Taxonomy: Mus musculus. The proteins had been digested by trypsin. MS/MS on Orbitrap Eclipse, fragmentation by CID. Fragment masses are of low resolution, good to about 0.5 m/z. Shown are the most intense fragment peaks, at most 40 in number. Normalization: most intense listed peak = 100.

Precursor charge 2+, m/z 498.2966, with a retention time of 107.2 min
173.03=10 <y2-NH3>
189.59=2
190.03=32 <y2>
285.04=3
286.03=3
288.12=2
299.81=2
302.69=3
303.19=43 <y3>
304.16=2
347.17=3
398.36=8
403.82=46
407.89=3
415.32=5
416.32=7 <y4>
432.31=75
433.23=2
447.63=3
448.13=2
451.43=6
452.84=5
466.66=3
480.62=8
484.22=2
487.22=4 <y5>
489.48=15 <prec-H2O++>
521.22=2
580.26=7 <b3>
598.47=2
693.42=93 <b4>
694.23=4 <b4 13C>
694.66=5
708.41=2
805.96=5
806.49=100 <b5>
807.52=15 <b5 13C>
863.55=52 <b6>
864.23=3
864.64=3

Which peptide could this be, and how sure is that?
(tmtpro)-FGAILGN - 99%

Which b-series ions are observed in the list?
b3, b4, b5 and b6.

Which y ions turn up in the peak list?
y2, y3, y4 and y5.